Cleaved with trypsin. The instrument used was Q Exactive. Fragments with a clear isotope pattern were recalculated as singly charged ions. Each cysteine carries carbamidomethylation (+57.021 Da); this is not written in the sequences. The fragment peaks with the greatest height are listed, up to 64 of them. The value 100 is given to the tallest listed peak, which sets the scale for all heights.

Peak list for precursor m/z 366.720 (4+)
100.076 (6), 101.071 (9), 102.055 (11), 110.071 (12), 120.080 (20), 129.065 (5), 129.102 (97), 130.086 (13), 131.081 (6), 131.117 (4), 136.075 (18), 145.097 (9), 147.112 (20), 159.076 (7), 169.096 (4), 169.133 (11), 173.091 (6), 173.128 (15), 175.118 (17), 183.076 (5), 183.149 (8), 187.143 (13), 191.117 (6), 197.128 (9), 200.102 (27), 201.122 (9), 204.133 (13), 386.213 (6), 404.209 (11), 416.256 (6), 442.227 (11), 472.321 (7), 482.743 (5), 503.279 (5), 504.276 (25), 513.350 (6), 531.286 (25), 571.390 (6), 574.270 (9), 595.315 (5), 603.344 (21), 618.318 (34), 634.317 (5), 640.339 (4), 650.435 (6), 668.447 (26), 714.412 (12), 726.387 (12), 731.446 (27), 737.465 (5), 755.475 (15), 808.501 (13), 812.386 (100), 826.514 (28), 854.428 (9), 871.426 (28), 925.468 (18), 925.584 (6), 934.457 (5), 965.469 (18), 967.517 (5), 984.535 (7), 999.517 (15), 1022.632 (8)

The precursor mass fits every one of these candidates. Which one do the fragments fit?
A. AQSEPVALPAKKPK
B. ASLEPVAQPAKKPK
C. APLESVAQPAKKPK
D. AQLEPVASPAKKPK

Pick D, AQLEPVASPAKKPK.

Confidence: 0.99
Fragment ions: 101.071 -> immonium Q, 102.055 -> immonium E, 129.102 -> y1-18, 130.086 -> y1-17, 147.112 -> y1, 183.076 -> b2-17, 200.102 -> b2, 442.227 -> b4, 571.390 -> y5, 668.447 -> y6, 737.465 -> y7-18, 755.475 -> y7, 808.501 -> y8-18, 826.514 -> y8, 925.584 -> y9, 1022.632 -> y10